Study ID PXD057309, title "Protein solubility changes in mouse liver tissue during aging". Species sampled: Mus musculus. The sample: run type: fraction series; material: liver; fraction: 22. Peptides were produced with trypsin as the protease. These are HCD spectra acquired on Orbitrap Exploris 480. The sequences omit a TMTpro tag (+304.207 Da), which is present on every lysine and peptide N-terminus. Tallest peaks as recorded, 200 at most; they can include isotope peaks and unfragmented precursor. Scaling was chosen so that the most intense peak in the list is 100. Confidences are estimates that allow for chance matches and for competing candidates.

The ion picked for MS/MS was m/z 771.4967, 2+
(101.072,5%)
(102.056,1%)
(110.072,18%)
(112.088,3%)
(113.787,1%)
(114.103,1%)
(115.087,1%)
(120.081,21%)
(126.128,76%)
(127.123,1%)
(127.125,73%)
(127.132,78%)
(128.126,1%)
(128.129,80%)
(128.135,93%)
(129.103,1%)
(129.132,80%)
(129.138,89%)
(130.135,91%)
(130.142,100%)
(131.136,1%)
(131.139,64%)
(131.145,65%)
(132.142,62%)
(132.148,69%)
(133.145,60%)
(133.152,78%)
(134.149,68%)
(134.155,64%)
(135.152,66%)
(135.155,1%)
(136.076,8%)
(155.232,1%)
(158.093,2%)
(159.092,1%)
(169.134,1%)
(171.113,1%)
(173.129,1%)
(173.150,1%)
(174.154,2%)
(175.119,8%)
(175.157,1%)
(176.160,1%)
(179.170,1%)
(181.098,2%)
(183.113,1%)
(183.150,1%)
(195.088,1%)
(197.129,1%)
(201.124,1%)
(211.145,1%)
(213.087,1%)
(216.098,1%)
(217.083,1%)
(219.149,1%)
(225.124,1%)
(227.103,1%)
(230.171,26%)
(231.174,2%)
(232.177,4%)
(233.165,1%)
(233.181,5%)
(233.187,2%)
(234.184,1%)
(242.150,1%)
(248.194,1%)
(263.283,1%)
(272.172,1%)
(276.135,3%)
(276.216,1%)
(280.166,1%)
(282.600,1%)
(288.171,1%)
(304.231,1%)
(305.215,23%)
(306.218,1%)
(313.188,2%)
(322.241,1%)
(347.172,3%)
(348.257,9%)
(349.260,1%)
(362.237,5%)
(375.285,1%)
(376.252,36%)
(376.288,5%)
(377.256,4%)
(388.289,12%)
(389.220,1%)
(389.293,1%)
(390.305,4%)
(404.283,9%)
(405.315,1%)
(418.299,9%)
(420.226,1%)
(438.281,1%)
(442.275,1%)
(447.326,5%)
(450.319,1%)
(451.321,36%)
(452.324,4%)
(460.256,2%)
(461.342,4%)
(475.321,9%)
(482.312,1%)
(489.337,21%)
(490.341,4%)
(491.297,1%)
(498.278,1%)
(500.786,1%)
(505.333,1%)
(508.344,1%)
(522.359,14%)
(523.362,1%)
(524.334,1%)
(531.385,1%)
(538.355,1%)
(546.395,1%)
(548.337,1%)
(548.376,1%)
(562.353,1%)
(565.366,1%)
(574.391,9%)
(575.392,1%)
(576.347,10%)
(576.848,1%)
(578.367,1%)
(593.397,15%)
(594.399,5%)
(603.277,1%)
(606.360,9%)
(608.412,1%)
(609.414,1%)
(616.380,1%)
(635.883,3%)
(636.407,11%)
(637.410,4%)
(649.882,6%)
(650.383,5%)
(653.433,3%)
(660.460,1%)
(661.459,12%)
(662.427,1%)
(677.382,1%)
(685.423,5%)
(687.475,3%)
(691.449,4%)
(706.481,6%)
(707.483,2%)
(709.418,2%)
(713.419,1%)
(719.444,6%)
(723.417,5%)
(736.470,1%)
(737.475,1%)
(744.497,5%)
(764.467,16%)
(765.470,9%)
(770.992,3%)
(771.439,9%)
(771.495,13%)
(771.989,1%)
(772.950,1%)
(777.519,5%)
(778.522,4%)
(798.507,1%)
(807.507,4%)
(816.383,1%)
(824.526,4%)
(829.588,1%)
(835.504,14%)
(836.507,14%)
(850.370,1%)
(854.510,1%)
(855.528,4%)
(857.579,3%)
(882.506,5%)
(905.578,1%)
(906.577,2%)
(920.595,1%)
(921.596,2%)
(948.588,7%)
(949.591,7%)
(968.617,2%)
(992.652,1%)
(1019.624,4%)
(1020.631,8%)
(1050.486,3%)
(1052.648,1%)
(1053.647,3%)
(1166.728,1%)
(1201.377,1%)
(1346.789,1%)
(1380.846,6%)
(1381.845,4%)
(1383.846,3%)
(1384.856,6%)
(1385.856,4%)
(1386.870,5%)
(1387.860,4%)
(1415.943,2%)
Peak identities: 126.128: reporter ion, 127.123: reporter ion, 127.125: reporter ion, 127.132: reporter ion, 128.126: reporter ion, 128.129: reporter ion, 128.135: reporter ion, 129.132: reporter ion, 129.138: reporter ion, 130.135: reporter ion, 130.142: reporter ion, 131.136: reporter ion, 131.139: reporter ion, 131.145: reporter ion, 132.142: reporter ion, 132.148: reporter ion, 133.145: reporter ion, 133.152: reporter ion, 134.149: reporter ion, 134.155: reporter ion, 135.152: reporter ion, 135.155: reporter ion, 136.076: imm Y, 305.215: tag ion, 306.218: tag ion 13C, 362.237: b1, 447.326: a2, 451.321: y1, 452.324: y1 13C, 475.321: b2, 505.333: y2-NH3, 522.359: y2, 523.362: y2 13C, 546.395: a3, 574.391: b3, 575.392: b3 13C, 685.423: y3, 687.475: b4, 744.497: b5, 798.507: y4, 829.588: a6, 855.528: y5, 857.579: b6, 968.617: y6
ID: GLVLGIYAK, 90%
Modifications: only the fixed ones
Chemical formula: C61[13C]14H126N12[15N]4O17
Intensity explained: 72%
Taxon: Mus musculus
Observed mass: 1540.979 Da
Order taken from the database: none
Another precursor seems to contribute: AIFQAIAAK/2 at m/z 770.99, with 489.337: b2, 593.397: y3, 636.407: b3, 706.481: y4, 764.467: b4, 777.519: y5, 835.504: b5, 905.578: y6, 948.588: b6, 1019.624: b7, 1052.648: y7